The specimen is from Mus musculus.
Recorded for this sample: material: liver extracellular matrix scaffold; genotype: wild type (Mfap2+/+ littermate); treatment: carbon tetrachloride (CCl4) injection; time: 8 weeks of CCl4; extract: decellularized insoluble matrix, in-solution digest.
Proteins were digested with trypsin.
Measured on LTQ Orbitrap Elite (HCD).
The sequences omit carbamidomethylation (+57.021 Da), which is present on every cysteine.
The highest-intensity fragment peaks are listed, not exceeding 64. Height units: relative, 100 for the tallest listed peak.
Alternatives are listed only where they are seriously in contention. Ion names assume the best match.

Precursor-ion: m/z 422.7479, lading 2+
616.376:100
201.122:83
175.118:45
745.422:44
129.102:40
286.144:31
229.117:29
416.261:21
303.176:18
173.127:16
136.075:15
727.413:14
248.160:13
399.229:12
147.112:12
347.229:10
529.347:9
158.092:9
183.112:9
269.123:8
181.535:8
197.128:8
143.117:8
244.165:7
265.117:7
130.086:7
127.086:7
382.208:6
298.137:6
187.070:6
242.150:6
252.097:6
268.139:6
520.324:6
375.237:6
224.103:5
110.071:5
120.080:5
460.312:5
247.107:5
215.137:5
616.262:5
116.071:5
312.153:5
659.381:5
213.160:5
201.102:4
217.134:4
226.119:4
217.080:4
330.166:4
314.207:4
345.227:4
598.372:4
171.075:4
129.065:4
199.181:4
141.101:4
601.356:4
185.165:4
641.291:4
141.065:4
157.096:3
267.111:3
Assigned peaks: y1 +R (175.12); y2 +Q (303.18); y3 +I (416.26); y4 +L (529.35); y5 +S (616.38); y6 +E (745.42); b2 +VE (229.12); y1-17 (158.09); y3-17 (399.23); y5-18 (598.37); y6-18 (727.41); b3-18 (298.14); a2 (201.12); internal ES (217.08); internal IQ (242.15); internal ESL-18 (312.15); internal SLI (314.21); internal ESL (330.17)
Sequences that fit:
1. VESLIQR: firm
Mods: none | Molecular formula: C36H65N11O12 | Error: -0.2 ppm | Bond coverage: 6 of 6 | Species: Mus musculus